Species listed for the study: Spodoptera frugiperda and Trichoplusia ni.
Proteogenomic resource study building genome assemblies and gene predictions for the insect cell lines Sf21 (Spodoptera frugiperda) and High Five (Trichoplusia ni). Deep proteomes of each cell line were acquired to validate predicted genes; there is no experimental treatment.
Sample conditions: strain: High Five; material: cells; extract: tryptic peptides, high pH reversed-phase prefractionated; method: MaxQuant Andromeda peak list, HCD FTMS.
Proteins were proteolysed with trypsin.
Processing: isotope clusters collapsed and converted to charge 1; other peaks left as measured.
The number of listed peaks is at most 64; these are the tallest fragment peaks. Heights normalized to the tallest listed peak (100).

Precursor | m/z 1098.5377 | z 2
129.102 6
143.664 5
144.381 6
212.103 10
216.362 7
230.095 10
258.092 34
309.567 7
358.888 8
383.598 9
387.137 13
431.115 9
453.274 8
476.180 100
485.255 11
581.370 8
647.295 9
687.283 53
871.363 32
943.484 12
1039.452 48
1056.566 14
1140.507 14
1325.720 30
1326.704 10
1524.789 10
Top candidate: C[Carbamidomethyl]TTKPIEIITPAPSPNPC[Carbamidomethyl]EA (confidence 0.90)
Theoretical neutral mass: 2195.0602 Da
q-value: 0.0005
Protein match: Ice-structuring glycoprotein-like isoform X1 (LOC113507722, A0A7E5WZZ1)
What each peak is: 476.18: y4 | 687.28: y6 | 871.36: y8 | 1039.45: y10 | 1140.51: y11 | 943.48: b8 | 1056.57: b9 | 1325.72: b12 | 212.10: int PN | 230.10: int PC[Carbamidomethyl]-CO | 258.09: int PC[Carbamidomethyl] | 387.14: int PC[Carbamidomethyl]E | 453.27: int PIEI